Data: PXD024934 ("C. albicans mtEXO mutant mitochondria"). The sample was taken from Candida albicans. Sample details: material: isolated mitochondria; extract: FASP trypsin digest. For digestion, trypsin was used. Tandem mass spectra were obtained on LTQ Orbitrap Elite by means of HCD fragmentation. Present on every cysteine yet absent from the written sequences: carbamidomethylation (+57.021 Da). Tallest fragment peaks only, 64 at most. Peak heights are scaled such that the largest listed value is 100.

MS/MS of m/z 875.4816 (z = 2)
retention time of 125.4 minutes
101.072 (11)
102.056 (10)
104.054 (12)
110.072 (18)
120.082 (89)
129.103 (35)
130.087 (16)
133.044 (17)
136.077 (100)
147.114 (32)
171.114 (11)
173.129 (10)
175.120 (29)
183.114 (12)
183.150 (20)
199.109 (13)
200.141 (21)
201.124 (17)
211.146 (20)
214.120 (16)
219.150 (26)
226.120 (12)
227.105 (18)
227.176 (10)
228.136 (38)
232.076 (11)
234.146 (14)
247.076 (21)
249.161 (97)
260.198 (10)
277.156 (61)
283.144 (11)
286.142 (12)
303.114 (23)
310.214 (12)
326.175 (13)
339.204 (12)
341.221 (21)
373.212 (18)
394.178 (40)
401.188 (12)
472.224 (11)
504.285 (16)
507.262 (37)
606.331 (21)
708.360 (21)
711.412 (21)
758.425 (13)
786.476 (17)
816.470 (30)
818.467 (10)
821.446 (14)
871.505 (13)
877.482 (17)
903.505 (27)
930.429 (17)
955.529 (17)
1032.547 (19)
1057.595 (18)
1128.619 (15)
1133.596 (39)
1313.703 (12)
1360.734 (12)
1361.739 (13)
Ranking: {"YILNLTESPIVICSK": "99%"}
Chemical formula: C79H132N18O24S | Monoisotopic mass: 1748.9383 Da | Error: +5.9 ppm | Backbone bonds with an ion: 12 of 14
Annotated peaks:
101.072 (11) [unknown]
102.056 (10) [imm. E]
104.054 (12) [unknown]
110.072 (18) [unknown]
120.082 (89) [unknown]
129.103 (35) [y1-H2O]
130.087 (16) [y1-NH3]
133.044 (17) [imm. C(cam)]
136.077 (100) [imm. Y]
147.114 (32) [y1]
171.114 (11) [unknown]
173.129 (10) [unknown]
175.120 (29) [unknown]
183.114 (12) [unknown]
183.150 (20) [unknown]
199.109 (13) [unknown]
200.141 (21) [unknown]
201.124 (17) [unknown]
211.146 (20) [unknown]
214.120 (16) [unknown]
219.150 (26) [unknown]
226.120 (12) [unknown]
227.105 (18) [unknown]
227.176 (10) [unknown]
228.136 (38) [unknown]
232.076 (11) [unknown]
234.146 (14) [y2]
247.076 (21) [unknown]
249.161 (97) [a2]
260.198 (10) [unknown]
277.156 (61) [b2]
283.144 (11) [unknown]
286.142 (12) [unknown]
303.114 (23) [unknown]
310.214 (12) [PIV internal]
326.175 (13) [unknown]
339.204 (12) [unknown]
341.221 (21) [ILN internal]
373.212 (18) [unknown]
394.178 (40) [y3]
401.188 (12) [unknown]
472.224 (11) [unknown]
504.285 (16) [b4]
507.262 (37) [y4]
606.331 (21) [y5]
708.360 (21) [unknown]
711.412 (21) [unknown]
758.425 (13) [unknown]
786.476 (17) [unknown]
816.470 (30) [y7]
818.467 (10) [unknown]
821.446 (14) [unknown]
871.505 (13) [unknown]
877.482 (17) [unknown]
903.505 (27) [y8]
930.429 (17) [unknown]
955.529 (17) [unknown]
1032.547 (19) [y9]
1057.595 (18) [unknown]
1128.619 (15) [unknown]
1133.596 (39) [y10]
1313.703 (12) [unknown]
1360.734 (12) [y12]
1361.739 (13) [y12 M+1]